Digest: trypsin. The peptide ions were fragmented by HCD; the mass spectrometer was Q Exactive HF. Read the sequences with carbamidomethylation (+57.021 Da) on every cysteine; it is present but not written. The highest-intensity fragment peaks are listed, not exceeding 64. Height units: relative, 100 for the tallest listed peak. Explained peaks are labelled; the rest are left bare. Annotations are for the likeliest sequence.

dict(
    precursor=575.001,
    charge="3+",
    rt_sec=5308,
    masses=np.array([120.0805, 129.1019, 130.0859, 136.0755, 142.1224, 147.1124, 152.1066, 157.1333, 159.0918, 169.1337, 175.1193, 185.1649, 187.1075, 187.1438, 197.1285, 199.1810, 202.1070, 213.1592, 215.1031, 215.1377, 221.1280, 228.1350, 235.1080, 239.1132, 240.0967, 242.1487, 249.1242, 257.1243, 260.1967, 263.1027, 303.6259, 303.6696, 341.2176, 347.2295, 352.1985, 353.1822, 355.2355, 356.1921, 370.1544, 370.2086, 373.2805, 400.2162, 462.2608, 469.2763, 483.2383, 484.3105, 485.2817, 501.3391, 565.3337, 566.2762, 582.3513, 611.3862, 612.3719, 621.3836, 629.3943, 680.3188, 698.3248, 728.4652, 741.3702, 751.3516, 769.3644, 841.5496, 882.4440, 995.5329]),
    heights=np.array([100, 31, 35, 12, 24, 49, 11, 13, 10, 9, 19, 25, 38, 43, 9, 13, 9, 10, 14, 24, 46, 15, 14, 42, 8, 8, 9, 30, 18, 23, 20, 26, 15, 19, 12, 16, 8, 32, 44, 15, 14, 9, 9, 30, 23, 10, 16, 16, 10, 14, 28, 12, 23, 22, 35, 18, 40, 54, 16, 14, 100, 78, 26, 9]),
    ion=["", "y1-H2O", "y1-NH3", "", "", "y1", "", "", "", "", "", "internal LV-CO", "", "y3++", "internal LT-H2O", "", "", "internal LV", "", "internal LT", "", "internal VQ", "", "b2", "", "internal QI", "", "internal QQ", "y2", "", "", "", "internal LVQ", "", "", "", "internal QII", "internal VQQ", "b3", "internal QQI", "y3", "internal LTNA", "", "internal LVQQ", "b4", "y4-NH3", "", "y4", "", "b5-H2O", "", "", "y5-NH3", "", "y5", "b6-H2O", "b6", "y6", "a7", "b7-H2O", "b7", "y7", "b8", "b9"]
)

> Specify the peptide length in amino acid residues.
Number of residues: 15.

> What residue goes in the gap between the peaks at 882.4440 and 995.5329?
The difference is 113.0889, which corresponds to leucine or isoleucine (L/I), residue mass 113.0841.

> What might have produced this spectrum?
THMLTNAILVQQIIK
Conf.: firm, 99%